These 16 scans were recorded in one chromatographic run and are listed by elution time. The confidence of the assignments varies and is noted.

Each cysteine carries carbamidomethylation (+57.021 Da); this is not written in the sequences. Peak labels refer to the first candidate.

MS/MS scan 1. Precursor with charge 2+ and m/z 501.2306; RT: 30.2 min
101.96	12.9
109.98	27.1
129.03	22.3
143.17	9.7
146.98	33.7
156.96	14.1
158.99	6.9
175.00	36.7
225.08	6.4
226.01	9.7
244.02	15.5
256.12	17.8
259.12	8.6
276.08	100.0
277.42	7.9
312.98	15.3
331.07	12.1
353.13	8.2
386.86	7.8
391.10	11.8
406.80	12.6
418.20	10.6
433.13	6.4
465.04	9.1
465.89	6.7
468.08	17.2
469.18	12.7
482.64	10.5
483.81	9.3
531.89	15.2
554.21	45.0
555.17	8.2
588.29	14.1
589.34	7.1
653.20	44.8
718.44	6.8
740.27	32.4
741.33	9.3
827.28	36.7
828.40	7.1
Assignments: a2 (146.98) | b2-18 (156.96) | y1 or b2 (175.00) | b3-18 (244.02) | y2-17 (259.12) | y2 (276.08) | y4^2+ (277.42) | b4-18 (331.07) | y3 (391.10) | y4 (554.21) | y4 isotope (555.17) | y5 (653.20) | y6 (740.27) | y6 isotope (741.33) | y7 (827.28) | y7 isotope (828.40)
Top candidate: SSSSVYDTR
Assignment confidence: very strong
Theoretical neutral mass: 1000.4462 Da
Precursor mass error: +0.5 ppm
Backbone bonds with an ion: 6 of 8
Neutral mass: 1000.447 Da
Cleavage: one end was not made by the enzyme

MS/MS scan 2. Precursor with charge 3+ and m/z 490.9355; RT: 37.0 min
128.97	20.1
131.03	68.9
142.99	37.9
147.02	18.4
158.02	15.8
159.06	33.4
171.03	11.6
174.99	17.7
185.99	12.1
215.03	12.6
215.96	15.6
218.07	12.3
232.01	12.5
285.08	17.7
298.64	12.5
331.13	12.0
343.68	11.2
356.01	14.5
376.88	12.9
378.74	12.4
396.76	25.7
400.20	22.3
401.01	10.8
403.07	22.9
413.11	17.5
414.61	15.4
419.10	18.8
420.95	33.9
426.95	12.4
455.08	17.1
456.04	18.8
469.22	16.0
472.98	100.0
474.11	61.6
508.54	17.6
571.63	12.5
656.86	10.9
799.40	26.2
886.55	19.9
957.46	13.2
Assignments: y1-18 (128.97) | a2 (131.03) | y1 (147.02) | b2 (159.06) | b3 (215.96) | y2 (218.07) | y3 (331.13) | y10^3+ (343.68) | y7^2+ (400.20) | y11^2+ (571.63) | y13^2+ (656.86) | y7 (799.40) | y8 (886.55) | y9 (957.46)
Top candidate: SAGINAASPNKELAK
Assignment confidence: very strong
Theoretical neutral mass: 1469.7838 Da
Precursor mass error: +0.6 ppm
Backbone bonds with an ion: 10 of 14
Protein: Maltose/maltodextrin-binding periplasmic protein (malE, P0AEX9)
Neutral mass: 1469.785 Da
Cleavage: one end was not made by the enzyme

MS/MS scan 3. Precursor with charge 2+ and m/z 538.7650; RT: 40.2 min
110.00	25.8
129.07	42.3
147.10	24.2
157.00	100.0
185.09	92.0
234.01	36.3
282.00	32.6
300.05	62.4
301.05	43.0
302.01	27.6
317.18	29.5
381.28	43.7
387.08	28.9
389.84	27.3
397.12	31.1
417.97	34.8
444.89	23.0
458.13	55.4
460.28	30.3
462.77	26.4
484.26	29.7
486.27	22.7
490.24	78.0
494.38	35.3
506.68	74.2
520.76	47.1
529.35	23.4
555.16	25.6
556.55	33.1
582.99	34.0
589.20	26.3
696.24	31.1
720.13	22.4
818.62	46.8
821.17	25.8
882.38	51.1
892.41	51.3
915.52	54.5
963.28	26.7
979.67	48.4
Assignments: y1-18 (129.07) | y1 (147.10) | y2 (234.01) | b3 (282.00) | y3 (381.28) | b4 (397.12) | b5 (484.26) | y9^2+ (490.24) | y4 (494.38) | a6 (555.16) | b7 (696.24) | y8 (882.38) | y9 (979.67)
Top candidate: PPSDSVLM[Oxidation]SK
Assignment confidence: strong
Theoretical neutral mass: 1075.5220 Da
Precursor mass error: -6.0 ppm
Backbone bonds with an ion: 9 of 9
Neutral mass: 1075.515 Da
Cleavage: one end was not made by the enzyme

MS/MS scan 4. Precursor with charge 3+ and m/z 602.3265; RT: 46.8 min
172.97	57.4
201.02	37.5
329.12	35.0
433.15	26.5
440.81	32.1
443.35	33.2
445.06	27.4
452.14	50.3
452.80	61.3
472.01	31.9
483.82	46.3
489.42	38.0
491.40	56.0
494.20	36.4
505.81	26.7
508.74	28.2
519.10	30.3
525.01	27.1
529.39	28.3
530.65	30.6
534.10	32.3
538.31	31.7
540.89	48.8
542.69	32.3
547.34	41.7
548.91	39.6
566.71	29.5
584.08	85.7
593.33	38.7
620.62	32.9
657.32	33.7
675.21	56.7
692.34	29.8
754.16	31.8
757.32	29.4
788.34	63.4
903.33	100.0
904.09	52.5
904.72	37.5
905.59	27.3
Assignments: y8^2+ (452.14) | y9^2+ (508.74) | b12^2+ (657.32) | b6 (675.21) | y6 (692.34) | b7 (788.34) | y8 (903.33)
Top candidate: M[Oxidation]KALQSLIPNSNKTDK isolated at M+1
Assignment confidence: moderate
Neutral mass: 1803.958 Da (M+1 peak)

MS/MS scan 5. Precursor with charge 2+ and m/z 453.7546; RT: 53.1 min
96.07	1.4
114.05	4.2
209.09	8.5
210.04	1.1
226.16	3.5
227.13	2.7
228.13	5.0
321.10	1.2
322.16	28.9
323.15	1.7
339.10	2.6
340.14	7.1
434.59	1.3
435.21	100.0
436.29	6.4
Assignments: y2 (322.16) | y5^2+ (339.10) | y3 (435.21) | y3 isotope (436.29)
Top candidate: EVLELFR isolated at M+1
Assignment confidence: weak
Neutral mass: 905.495 Da (M+1 peak)

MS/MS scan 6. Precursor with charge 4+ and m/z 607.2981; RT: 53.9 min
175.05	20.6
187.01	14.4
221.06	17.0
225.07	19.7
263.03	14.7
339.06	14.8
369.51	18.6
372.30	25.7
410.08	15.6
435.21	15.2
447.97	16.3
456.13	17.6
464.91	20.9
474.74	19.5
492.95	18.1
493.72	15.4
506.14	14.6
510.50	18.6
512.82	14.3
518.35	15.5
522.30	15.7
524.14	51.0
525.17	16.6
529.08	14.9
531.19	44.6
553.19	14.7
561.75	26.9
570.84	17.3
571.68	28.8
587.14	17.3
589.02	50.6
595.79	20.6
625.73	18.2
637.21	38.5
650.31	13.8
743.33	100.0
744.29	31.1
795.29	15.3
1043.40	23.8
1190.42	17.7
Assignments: y1 (175.05) | b2 (225.07) | b5^2+ (263.03) | b3 (339.06) | b7^2+ (369.51) | y6^2+ (372.30) | b4 (410.08) | y11^3+ (435.21) | y8^2+ (464.91) | b5-18 (506.14) | y9^2+ (522.30) | b5 (524.14) | b5 isotope (525.17) | y4 (531.19) | b11-18^2+ (553.19) | y10^2+ (595.79) | b6 (637.21) | y6 (743.33) | y6 isotope (744.29) | b8 (795.29) | y9 (1043.40) | y10 (1190.42)
Top candidate: HSNANITGEQALFDGQPDLKDR
Assignment confidence: very strong
Theoretical neutral mass: 2425.1622 Da
Precursor mass error: +0.4 ppm
Backbone bonds with an ion: 14 of 21
Neutral mass: 2425.163 Da
Cleavage: one end was not made by the enzyme

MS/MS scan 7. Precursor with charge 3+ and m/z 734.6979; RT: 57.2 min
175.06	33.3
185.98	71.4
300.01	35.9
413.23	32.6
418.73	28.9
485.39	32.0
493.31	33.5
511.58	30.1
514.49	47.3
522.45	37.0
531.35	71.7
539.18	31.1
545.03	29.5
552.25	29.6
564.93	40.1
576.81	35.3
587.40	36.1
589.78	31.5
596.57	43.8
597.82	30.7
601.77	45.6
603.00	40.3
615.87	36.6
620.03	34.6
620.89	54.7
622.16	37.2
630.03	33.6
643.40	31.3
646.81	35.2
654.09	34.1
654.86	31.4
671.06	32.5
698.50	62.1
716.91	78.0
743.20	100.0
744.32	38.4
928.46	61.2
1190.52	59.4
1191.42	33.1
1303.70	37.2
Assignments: y1 (175.06) | b2 (185.98) | b3 (300.01) | b4 (413.23) | y9^2+ (522.45) | y4 (531.35) | y14^3+ (545.03) | y6 (743.20) | y6 isotope (744.32) | y8 (928.46) | y10 (1190.52) | y10 isotope (1191.42) | y11 (1303.70)
Top candidate: NANITGEQALFDGQPDLKDR
Assignment confidence: very strong
Theoretical neutral mass: 2201.0713 Da
Precursor mass error: +0.3 ppm
Backbone bonds with an ion: 11 of 19
Neutral mass: 2201.072 Da
Cleavage: one end was not made by the enzyme

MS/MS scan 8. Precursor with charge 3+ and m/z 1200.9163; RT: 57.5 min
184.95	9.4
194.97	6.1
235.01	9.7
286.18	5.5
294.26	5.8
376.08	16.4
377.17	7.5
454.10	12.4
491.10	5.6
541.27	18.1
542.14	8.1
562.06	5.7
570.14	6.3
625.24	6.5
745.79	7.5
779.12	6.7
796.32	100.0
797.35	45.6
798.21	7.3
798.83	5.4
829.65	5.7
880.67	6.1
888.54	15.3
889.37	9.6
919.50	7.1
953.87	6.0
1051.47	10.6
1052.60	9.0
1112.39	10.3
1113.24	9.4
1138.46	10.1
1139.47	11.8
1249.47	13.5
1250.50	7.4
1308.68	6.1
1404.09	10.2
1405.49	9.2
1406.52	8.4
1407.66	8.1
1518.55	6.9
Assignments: y3 (376.08) | y4 (491.10) | b5 (541.27) | b5 isotope (542.14) | y5 (562.06) | y7 (796.32) | y7 isotope (797.35) | b8 (888.54) | b8 isotope (889.37) | b9 (1051.47) | y11 (1112.39) | b10 (1138.46) | y23-17^2+ or y23-18^2+ (1139.47) | y12 (1249.47) | y12 isotope (1250.50) | y14 (1405.49) | y14 isotope (1406.52) | y15 (1518.55)
Top candidate: RSSPLPSYYSPATTTTTASLIGVHGSGDPHADNSR
Assignment confidence: strong
Theoretical neutral mass: 3599.7241 Da
Precursor mass error: +0.8 ppm
Backbone bonds with an ion: 12 of 34
Neutral mass: 3599.727 Da
Cleavage: one end was not made by the enzyme

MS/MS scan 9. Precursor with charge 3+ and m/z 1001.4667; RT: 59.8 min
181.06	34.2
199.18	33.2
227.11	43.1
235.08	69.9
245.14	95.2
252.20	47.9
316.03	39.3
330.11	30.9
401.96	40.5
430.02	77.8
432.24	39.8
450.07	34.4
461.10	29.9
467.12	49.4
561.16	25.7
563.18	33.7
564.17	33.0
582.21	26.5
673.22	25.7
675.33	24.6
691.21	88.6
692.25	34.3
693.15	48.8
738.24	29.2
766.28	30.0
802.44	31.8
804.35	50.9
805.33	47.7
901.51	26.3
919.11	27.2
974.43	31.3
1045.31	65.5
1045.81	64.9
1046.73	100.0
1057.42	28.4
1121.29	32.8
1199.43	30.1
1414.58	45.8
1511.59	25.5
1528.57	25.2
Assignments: a2 (199.18) | b2 (227.11) | a5 (561.16) | y5 (582.21) | y10^2+ (673.22) | b14^2+ (738.24) | b7 (804.35) | b9 (974.43) | b10 (1045.31) | y12-17 (1511.59) | y12 (1528.57)
Top candidate: ILQPHSQIGAPM[Oxidation]ANPSYLCYYHNSQP
Assignment confidence: strong
Theoretical neutral mass: 3001.3851 Da
Precursor mass error: -2.3 ppm
Backbone bonds with an ion: 7 of 25
Protein: Transcription factor IND (IND, O81313)
Neutral mass: 3001.378 Da

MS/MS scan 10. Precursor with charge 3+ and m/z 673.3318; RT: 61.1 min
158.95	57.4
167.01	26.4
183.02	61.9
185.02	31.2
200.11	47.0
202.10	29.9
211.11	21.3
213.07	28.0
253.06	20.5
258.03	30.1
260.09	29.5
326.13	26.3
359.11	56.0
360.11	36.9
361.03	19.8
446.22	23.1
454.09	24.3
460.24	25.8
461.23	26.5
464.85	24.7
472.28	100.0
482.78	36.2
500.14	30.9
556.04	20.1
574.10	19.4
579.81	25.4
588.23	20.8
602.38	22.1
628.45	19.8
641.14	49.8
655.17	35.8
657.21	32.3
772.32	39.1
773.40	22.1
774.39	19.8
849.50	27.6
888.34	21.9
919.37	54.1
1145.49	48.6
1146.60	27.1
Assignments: b2-17 (185.02) | b2 (202.10) | y2 (260.09) | a4 (359.11) | y8^2+ (460.24) | y4 (472.28) | b5 (500.14) | y6 (657.21) | y7 (772.32) | y7 isotope (773.40) | y8 (919.37)
Top candidate: SNANITGEQALFDGQPDLK
Assignment confidence: strong
Theoretical neutral mass: 2016.9752 Da
Precursor mass error: -0.8 ppm
Backbone bonds with an ion: 7 of 18
Neutral mass: 2016.974 Da
Cleavage: one end was not made by the enzyme

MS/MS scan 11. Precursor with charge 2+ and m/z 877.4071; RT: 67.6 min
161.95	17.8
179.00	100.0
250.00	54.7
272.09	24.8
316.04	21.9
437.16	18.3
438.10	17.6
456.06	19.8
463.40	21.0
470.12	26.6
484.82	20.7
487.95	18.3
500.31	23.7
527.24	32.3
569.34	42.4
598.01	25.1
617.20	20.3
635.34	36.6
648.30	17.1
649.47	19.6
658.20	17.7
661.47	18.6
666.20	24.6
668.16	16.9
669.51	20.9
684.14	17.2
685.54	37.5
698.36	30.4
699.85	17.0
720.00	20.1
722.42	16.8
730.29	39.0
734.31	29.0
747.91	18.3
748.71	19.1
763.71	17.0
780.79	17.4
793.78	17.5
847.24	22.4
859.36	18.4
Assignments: y1 (179.00) | y2 (250.00) | b3 (272.09) | b6-18 (617.20) | b6 (635.34) | b7 (734.31) | b8 (847.24)
Top candidate: VGDFSEVLIGGGSGSAAAC
Assignment confidence: strong
Theoretical neutral mass: 1752.7989 Da
Precursor mass error: +0.4 ppm
Backbone bonds with an ion: 6 of 18
Neutral mass: 1752.800 Da
Cleavage: one end was not made by the enzyme

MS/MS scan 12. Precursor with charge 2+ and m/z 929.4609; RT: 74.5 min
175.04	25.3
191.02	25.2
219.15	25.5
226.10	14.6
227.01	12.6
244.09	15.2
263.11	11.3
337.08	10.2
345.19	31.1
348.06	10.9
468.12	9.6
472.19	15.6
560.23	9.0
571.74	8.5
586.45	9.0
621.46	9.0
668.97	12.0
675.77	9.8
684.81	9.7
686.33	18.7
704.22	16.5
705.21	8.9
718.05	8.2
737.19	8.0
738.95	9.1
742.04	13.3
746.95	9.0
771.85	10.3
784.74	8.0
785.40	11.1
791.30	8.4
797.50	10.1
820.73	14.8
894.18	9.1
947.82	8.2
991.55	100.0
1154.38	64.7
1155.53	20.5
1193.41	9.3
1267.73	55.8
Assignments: y1 (175.04) | a2 (191.02) | b2 (219.15) | y3 (345.19) | b3 (348.06) | b6-18 (686.33) | b6 (704.22) | b6 isotope (705.21) | y13^2+ (820.73) | y14^2+ or y7 (894.18) | y8 (991.55) | y9 (1154.38) | y9 isotope (1155.53) | y10 (1267.73)
Top candidate: AFQ[Deamidated]DKLYPFTWDAVR
Assignment confidence: very strong
Theoretical neutral mass: 1856.9097 Da
Precursor mass error: -1.3 ppm
Backbone bonds with an ion: 7 of 14
Protein: Maltose/maltodextrin-binding periplasmic protein (malE, P0AEX9)
Neutral mass: 1856.907 Da

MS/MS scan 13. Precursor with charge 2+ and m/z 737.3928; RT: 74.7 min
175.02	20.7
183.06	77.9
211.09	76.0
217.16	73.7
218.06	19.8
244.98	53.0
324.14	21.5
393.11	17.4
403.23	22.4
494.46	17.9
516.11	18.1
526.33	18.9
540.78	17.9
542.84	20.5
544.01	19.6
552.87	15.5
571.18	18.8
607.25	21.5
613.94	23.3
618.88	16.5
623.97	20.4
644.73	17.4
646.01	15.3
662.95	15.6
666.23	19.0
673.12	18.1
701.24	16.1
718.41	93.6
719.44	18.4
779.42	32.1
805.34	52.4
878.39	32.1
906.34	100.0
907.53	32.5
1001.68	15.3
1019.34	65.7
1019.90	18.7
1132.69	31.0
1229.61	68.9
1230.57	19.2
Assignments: y1 (175.02) | a2 (217.16) | b2 (244.98) | b3-18 (324.14) | y3 (393.11) | y7^2+ (403.23) | y6-17 (701.24) | y6 (718.41) | y6 isotope (719.44) | y7 (805.34) | y8 (906.34) | y8 isotope (907.53) | y9 (1019.34) | y10 (1132.69) | y11 (1229.61) | y11 isotope (1230.57)
Top candidate: PFPLLTSPVEMSR
Assignment confidence: very strong
Theoretical neutral mass: 1472.7697 Da
Precursor mass error: +0.9 ppm
Backbone bonds with an ion: 8 of 12
Neutral mass: 1472.771 Da
Cleavage: one end was not made by the enzyme

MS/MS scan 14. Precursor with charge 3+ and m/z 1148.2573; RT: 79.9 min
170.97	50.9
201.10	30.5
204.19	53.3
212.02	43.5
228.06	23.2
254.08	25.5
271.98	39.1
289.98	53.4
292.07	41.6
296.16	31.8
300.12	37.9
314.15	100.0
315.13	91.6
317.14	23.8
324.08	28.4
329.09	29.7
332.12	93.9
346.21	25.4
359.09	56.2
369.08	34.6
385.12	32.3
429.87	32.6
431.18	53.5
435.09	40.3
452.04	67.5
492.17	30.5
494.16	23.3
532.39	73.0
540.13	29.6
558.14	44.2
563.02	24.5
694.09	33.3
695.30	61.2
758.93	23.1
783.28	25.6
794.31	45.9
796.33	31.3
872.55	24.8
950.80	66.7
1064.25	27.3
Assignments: b2 (170.97) | y2 (204.19) | a3 (271.98) | b3 (300.12) | y3-18 (314.15) | y3 (332.12) | y4 (431.18) | y5 (532.39) | y6 (695.30) | y7 (794.31)
Top candidate: AVECYQMALSIKPNFAQSLNNLGVVYTVQGK
Assignment confidence: strong
Theoretical neutral mass: 3441.7425 Da
Precursor mass error: +2.2 ppm
Backbone bonds with an ion: 8 of 30
Neutral mass: 3441.750 Da

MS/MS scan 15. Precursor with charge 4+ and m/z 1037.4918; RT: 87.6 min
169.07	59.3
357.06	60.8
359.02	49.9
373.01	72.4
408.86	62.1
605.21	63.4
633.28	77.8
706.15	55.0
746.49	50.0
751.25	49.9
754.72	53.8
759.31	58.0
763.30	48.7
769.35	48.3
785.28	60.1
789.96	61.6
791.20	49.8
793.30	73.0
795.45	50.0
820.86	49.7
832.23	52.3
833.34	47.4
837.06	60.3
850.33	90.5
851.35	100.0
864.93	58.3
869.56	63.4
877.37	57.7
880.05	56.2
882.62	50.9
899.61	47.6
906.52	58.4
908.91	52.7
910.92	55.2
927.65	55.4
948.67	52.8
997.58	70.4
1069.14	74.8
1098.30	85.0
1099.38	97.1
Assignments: b5 (633.28) | y6 (706.15) | y7 (793.30) | y8 (850.33) | y9 (997.58) | y10 (1098.30)
Top candidate: LPDCFLCYTPSPEAGPVCPTPALSNGFVTFGSFNNLAK isolated at M+1
Assignment confidence: weak
Other possibilities: LPDCFLCYTPSPEAGPVCPTPALSN[Deamidated]GFVTFGSFNNLAK - very weak
The 1 Da shift has two readings: isotope or deamidation.
Neutral mass: 4145.938 Da (M+1 peak)

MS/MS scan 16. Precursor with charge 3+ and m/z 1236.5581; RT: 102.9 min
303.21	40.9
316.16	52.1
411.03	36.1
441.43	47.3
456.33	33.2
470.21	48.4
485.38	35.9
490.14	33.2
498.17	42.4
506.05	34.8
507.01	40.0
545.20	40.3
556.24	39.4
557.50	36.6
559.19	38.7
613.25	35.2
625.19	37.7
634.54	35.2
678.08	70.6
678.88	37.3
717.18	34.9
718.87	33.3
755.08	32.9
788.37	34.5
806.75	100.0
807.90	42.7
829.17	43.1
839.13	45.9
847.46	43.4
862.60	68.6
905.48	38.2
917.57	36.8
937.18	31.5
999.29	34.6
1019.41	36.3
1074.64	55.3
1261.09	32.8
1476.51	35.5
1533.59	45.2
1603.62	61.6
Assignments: b5 (506.05) | y5 (507.01) | y7 (678.08) | b8 (847.46) | y9 (905.48) | y10 (1019.41) | b11 (1074.64) | y15 (1476.51) | y16 (1533.59)
Top candidate: VGDFSEVLIGGGSGSAAACFGFSGGGN[Deamidated]NNNVQGNSSGTR isolated at M+1
Assignment confidence: very weak
Other possibilities: VGDFSEVLIGGGSGSAAACFGFSGGGNNN[Deamidated]NVQGNSSGTR isolated at M+1 - very weak; VGDFSEVLIGGGSGSAAACFGFSGGGNN[Deamidated]NNVQGNSSGTR isolated at M+1 - very weak; VGDFSEVLIGGGSGSAAACFGFSGGGNNNNVQGNSSGTR isolated at M+2 - very weak
The 1 Da shift has two readings: isotope or deamidation.
Neutral mass: 3706.652 Da (M+1 peak)

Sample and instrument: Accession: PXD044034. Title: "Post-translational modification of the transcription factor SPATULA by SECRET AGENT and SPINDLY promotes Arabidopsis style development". The specimen is from Arabidopsis thaliana. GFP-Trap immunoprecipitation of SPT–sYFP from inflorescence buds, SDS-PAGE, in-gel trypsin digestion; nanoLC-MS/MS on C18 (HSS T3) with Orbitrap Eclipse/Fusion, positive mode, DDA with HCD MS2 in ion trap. The sample: material: inflorescence. The peptides result from digestion with trypsin. The experiment used HCD for fragmentation. The fragment scans are low resolution (about ±0.5 m/z).